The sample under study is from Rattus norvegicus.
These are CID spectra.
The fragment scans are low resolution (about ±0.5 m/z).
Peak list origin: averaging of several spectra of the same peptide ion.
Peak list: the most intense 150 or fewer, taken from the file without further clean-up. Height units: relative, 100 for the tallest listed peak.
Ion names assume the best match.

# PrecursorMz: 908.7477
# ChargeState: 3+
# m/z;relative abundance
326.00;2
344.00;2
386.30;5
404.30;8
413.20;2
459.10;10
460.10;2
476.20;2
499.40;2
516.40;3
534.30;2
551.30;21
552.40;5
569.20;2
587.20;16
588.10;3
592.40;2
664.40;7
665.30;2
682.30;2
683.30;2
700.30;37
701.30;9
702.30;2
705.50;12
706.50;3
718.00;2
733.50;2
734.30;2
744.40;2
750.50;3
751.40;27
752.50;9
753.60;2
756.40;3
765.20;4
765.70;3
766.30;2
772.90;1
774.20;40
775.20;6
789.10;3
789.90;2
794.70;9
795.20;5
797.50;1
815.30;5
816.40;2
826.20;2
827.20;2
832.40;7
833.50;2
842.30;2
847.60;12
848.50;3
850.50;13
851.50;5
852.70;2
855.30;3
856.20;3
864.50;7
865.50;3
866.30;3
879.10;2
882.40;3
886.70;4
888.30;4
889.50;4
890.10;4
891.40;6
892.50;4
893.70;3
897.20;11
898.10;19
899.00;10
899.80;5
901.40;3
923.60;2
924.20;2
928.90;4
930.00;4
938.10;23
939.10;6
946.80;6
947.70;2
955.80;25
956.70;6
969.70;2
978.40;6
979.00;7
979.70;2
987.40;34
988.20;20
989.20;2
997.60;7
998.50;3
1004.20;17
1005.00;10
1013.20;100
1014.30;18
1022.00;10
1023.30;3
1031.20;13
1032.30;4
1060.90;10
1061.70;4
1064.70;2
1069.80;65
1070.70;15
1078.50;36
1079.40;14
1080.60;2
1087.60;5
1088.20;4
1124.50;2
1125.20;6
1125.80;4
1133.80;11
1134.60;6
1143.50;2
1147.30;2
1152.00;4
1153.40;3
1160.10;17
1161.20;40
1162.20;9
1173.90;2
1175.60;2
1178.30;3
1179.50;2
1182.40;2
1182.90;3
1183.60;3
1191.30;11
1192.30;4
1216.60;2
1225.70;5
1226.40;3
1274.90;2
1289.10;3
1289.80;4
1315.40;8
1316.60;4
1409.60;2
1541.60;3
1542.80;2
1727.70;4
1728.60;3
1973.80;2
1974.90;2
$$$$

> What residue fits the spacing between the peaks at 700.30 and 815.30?
Spacing 115.00 -> aspartate (D), residue mass 115.03.

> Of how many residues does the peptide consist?
Number of residues: 22.

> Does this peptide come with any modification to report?
Yes, list cyclised carbamidomethylation on C1.

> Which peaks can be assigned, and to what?
404.30 [y_3 +EQK], 551.30 [y_4 +F], 664.40 [y_5 +L], 751.40 [y_6 +S], 850.50 [y_7 +V], 997.60 [y_8 +F], 1183.60 [y_9 +W], 705.50 [y_11²⁺ +PE], 774.20 [y_12²⁺ +H], 847.60 [y_13²⁺ +F], 898.10 [y_14²⁺ +T], 955.80 [y_15²⁺ +D], 1013.20 [y_16²⁺ +D], 1069.80 [y_17²⁺ +L], 1133.80 [y_18²⁺ +Q], 1191.30 [y_19²⁺ +D], 794.70 [y_19³⁺], 459.10 [b_4], 587.20 [b_5 +Q], 700.30 [b_6 +L], 815.30 [b_7 +D], 1541.60 [b_13], 1727.70 [b_14 +W], 864.50 [b_14²⁺], 938.10 [b_15²⁺ +F], 1973.80 [b_16 +V], 987.40 [b_16²⁺], 1031.20 [b_17²⁺ +S], 1087.60 [b_18²⁺ +L], 1161.20 [b_19²⁺ +F], 1225.70 [b_20²⁺ +E], 386.30 [y_3-H2O], 1004.20 [y_16-H2O²⁺], 682.30 [b_6-H2O], 683.30 [b_6-NH3], 1022.00 [b_17-H2O²⁺], 1078.50 [b_18-H2O²⁺], 460.10 [b_4+i], 552.40 [y_4+i], 588.10 [b_5+i], 665.30 [y_5+i], 701.30 [b_6+i], 752.50 [y_6+i], 816.40 [b_7+i], 851.50 [y_7+i], 998.50 [y_8+i], 1728.60 [b_14+i], 1974.90 [b_16+i]

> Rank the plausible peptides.
C(pyrocam)SLDQLDDTFHPEWFVSLFEQK
Assignment confidence: 99%
Could also be: none close

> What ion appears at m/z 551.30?
At m/z 551.30: y_4, corresponding to the last 4 residues (FEQK), charge 1+.

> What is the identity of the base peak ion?
Assignment for m/z 1013.20: y_16²⁺, i.e. the last 16 residues (DDTFHPEWFVSLFEQK), charge 2+.

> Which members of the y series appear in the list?
y3, y4, y5, y6, y7, y8, y9, y11, y12, y13, y14, y15, y16, y17, y18 and y19.